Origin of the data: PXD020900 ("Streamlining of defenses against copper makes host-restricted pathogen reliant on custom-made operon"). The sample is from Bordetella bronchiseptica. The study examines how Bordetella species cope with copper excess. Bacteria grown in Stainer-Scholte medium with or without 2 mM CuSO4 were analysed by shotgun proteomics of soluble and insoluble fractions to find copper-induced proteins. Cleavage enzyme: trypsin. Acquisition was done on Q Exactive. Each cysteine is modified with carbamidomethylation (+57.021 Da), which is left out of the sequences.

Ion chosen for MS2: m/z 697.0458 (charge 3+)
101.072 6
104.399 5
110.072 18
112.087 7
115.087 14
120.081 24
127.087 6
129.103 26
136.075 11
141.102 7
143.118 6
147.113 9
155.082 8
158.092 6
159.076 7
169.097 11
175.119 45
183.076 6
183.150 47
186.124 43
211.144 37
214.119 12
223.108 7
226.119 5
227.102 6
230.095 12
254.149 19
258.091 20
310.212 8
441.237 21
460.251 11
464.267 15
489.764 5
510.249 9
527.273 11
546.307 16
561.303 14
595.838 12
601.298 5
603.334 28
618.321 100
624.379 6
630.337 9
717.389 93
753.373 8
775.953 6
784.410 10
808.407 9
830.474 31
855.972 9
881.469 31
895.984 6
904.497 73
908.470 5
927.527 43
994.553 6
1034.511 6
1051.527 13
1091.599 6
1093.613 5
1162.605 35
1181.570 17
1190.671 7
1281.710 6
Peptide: [Gln->pyro-Glu]-QAVPCLRPEKPLVGTGVER
Match confidence: 99%
Chemical formula: C91H153N27O27S | Calculated monoisotopic mass: 2088.1150 Da | Precursor error: +0.3 ppm | Explained intensity: 67% | Source protein: DNA-directed RNA polymerase subunit beta (rpoB, Q7WRD9) | Position in protein: 694-712 | Protein's organism: Bordetella bronchiseptica | Measured neutral mass: 2088.116 Da | Order not fixed by the main ion series: Q1-A2, L6-R7, P8-E9, G16-E18
Peak annotations:
618.321: y6
717.389: y7
904.497: y16++
183.150: internal PL-CO
175.119: y1
927.527: y9
211.144: internal PL
1162.605: b10
830.474: y8
603.334: y16+++
258.091: internal PC
254.149: a3
464.267: y9++
561.303: y5
230.095: internal PC-CO
527.273: internal PCLR
460.251: y4
630.337: b11++
855.972: y15++
808.407: b7
155.082: a2
310.212: internal PLV
753.373: internal PCLRPE
112.087: imm R-NH3
159.076: internal GT
183.076: b2
158.092: y1-NH3
1034.511: b9
227.102: internal PE
775.953: y14++
101.072: imm Q
1281.710: y12
895.984: y16-NH3++
601.298: y6-NH3